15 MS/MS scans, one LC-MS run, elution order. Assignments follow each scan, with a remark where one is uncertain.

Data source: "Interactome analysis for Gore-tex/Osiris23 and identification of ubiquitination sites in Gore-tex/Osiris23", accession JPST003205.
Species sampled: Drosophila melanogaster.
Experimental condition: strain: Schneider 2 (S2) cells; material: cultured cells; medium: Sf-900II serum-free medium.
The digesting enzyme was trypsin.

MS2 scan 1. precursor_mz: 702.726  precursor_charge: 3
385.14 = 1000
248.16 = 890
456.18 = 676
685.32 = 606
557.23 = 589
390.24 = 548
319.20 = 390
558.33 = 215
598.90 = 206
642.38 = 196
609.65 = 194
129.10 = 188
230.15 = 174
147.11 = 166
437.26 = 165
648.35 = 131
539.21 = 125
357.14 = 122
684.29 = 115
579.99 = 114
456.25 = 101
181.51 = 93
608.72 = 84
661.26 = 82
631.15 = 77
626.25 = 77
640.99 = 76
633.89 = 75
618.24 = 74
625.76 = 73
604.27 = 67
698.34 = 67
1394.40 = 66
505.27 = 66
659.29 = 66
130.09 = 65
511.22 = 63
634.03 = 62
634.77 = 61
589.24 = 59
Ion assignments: no ion series assigned
Likeliest peptide: unassigned

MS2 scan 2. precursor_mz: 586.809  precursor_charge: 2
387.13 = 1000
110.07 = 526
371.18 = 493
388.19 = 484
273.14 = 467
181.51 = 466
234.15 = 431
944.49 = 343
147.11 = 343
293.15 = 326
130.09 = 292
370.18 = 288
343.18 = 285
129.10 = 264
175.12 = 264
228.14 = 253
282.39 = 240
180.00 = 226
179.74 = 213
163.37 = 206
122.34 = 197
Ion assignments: no ion series assigned
Likeliest peptide: not identified

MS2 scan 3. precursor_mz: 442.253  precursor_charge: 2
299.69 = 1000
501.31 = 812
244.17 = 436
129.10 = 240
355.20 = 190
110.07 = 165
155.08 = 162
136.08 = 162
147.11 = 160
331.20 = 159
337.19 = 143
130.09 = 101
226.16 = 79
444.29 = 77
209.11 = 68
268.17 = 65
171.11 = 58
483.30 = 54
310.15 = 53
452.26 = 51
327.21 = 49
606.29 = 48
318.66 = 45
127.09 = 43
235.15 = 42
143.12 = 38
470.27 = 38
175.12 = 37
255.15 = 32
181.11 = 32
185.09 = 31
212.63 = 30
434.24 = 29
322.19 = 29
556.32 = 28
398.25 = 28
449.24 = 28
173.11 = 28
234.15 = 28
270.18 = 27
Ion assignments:
ion	m/z
y1	147.11
y2	234.15
y4	449.24
b2	209.11
b3	322.19
y1-H2O	129.10
y1-NH3	130.09
a2	181.11
imm. H	110.07
Likeliest peptide: HALISQSK (confidence 0.60)

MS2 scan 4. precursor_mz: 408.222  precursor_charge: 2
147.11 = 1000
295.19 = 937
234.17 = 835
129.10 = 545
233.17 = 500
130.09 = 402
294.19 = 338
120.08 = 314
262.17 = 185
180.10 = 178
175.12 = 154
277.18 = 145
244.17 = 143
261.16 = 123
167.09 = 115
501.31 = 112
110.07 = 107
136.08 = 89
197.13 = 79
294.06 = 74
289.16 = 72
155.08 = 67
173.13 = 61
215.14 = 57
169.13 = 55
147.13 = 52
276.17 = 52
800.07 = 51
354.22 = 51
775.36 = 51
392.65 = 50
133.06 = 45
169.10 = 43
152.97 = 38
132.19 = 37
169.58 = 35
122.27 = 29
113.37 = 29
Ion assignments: no ion series assigned
Likeliest peptide: none found

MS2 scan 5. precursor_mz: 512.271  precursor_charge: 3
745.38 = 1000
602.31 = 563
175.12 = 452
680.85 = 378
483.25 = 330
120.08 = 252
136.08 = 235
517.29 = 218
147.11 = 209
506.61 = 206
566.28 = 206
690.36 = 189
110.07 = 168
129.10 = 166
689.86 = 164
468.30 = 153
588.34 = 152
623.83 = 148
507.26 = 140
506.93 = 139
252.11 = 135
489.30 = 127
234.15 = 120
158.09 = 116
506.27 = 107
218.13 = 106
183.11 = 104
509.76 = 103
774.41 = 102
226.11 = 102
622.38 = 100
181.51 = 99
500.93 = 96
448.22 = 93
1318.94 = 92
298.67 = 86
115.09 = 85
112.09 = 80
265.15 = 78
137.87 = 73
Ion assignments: no ion series assigned
Likeliest peptide: unknown

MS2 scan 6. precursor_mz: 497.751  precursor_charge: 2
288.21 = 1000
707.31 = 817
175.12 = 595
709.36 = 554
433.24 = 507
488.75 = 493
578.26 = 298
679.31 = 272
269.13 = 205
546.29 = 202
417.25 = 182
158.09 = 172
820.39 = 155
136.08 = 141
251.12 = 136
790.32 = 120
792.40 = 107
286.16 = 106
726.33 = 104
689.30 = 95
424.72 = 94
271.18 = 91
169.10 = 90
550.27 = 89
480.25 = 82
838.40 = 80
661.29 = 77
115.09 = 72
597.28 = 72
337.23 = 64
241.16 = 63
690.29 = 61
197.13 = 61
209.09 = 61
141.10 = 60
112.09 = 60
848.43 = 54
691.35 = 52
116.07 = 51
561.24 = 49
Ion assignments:
ion	m/z
y1	175.12
y2	288.21
y3	417.25
y4	546.29
y5	709.36
y6²⁺	433.24
b2	286.16
b4	578.26
b5	707.31
b6	820.39
y1-NH3	158.09
y2-NH3	271.18
y5-H2O	691.35
y6-NH3	848.43
y6-NH3²⁺	424.72
b2-NH3	269.13
b4-NH3	561.24
b5-H2O	689.30
a4	550.27
a5	679.31
a6	792.40
precursor-H2O²⁺	488.75
imm. R-NH3	112.09
imm. Y	136.08
Likeliest peptide: ERYEELR (confidence 0.95)
Monoisotopic mass: 993.4880 Da

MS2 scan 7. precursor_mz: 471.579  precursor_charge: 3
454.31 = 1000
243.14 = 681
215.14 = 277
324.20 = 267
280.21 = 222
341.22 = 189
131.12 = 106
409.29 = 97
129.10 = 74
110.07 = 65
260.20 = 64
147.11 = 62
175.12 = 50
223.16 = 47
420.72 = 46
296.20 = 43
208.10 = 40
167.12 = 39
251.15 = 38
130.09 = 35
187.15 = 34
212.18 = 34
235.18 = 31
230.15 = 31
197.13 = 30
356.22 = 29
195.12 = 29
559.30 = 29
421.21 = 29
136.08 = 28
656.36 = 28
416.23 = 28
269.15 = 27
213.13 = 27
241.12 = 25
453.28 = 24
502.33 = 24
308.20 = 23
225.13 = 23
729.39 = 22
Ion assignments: no ion series assigned
Likeliest peptide: unidentified

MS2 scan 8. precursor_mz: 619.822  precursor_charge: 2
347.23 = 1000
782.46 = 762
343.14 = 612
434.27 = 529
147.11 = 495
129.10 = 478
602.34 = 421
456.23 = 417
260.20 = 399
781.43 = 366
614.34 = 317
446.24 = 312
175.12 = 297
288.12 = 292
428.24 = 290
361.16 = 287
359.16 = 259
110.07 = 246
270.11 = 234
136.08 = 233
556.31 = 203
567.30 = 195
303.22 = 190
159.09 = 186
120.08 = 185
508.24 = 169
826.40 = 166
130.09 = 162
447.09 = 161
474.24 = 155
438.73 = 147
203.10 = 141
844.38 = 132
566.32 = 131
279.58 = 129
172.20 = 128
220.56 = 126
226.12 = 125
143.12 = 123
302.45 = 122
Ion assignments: no ion series assigned
Likeliest peptide: none found

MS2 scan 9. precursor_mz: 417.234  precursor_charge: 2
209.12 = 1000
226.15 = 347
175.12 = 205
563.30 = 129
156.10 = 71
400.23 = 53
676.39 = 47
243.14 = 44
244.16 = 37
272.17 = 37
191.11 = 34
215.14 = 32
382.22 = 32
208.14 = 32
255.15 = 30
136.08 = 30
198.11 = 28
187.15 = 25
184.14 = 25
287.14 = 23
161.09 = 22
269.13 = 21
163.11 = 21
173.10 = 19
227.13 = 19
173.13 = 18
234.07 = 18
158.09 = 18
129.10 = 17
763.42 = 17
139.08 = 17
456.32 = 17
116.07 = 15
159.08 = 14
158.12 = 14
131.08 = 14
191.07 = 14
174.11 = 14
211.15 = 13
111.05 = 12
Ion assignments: no ion series assigned
Likeliest peptide: unknown

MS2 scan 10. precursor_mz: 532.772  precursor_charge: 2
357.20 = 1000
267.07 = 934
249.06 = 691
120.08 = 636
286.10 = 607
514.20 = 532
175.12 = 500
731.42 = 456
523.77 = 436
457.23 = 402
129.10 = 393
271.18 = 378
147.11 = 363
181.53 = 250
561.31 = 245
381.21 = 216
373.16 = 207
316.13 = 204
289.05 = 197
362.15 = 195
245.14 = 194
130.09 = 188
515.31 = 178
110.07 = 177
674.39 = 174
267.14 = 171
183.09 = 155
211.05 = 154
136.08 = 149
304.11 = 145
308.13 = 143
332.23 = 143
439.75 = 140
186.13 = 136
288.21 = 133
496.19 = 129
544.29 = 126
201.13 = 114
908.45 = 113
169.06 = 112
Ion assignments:
ion	m/z
y1	147.11
y3	332.23
y5	561.31
y6	674.39
y7	731.42
y8²⁺	439.75
y1-H2O	129.10
y1-NH3	130.09
y5-NH3	544.29
b2-H2O	169.06
b3-H2O	316.13
b4-H2O	373.16
precursor-H2O²⁺	523.77
imm. F	120.08
Likeliest peptide: EGFGLNDGKK (confidence 0.98)
Monoisotopic mass: 1063.5298 Da

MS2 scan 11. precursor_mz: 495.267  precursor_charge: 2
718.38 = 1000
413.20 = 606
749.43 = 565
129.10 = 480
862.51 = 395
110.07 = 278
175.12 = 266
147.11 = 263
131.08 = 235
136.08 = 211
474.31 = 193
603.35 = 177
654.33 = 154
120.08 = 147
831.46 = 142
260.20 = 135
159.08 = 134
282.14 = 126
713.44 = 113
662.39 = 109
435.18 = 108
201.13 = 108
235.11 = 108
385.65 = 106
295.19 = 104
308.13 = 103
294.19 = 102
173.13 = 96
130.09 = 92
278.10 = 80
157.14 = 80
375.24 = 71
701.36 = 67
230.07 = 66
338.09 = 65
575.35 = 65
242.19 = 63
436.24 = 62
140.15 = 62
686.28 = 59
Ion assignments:
ion	m/z
y1	175.12
y3	375.24
y4	474.31
y5	603.35
y6	718.38
b2	201.13
y6-NH3	701.36
a2	173.13
Likeliest peptide: SLADEVLSR (confidence 0.95)
Monoisotopic mass: 988.5189 Da

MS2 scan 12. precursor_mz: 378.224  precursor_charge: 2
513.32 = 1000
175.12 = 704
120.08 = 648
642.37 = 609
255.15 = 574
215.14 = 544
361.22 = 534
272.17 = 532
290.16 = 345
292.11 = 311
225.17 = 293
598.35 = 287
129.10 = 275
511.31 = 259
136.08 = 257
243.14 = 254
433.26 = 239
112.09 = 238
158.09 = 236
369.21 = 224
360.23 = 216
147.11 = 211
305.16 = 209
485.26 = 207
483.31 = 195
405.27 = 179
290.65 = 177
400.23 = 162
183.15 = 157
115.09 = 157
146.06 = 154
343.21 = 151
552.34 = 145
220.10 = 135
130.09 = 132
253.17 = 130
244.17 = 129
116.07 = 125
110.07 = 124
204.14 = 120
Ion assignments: no ion series assigned
Likeliest peptide: unidentified

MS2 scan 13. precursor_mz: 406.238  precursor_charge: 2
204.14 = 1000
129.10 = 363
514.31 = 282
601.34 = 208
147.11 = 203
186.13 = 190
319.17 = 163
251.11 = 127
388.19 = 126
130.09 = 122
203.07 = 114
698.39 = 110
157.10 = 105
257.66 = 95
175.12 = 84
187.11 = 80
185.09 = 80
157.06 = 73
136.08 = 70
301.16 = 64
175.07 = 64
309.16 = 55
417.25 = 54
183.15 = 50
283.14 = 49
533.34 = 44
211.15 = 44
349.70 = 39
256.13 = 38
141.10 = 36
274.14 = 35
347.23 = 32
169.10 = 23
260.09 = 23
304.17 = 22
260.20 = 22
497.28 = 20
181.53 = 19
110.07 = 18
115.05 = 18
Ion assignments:
ion	m/z
y1	175.12
y2	304.17
y4	514.31
y4²⁺	257.66
y5	601.34
y6	698.39
y6²⁺	349.70
b2	211.15
y4-NH3	497.28
a2	183.15
Likeliest peptide: LPSIPER (confidence 0.75) / LPSPIER (confidence 0.05)
These differ by one swap of neighbours.

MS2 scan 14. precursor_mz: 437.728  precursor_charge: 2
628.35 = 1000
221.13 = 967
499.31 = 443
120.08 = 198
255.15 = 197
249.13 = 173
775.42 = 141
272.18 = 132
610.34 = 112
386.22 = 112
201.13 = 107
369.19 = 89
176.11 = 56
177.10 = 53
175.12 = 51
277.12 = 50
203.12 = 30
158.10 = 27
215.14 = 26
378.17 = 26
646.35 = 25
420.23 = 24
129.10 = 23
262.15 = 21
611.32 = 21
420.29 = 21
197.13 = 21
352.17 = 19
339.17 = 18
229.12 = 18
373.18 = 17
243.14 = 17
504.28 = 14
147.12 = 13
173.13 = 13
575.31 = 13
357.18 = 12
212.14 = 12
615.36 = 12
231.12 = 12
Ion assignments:
ion	m/z
y1	147.12
y2	262.15
y4	504.28
y5	575.31
y6	646.35
b2	229.12
y1-H2O	129.10
y3-H2O	373.18
a2	201.13
Likeliest peptide: DLAALEDK (confidence 0.70)

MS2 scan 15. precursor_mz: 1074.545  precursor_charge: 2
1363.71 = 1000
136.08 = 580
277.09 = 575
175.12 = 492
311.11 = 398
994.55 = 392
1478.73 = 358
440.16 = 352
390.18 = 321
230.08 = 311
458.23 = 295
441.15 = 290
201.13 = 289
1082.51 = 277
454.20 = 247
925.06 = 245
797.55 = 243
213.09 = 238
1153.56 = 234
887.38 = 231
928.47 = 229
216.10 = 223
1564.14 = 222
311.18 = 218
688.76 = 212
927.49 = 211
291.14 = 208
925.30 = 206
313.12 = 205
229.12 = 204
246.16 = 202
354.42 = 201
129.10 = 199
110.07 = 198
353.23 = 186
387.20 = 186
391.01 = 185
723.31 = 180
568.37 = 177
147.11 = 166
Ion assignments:
ion	m/z
y1	175.12
y10	1082.51
y11	1153.56
y13	1363.71
y14	1478.73
b5	458.23
imm. Y	136.08
Likeliest peptide: AIESGLVDPLAGGETTVEAYR (confidence 0.80)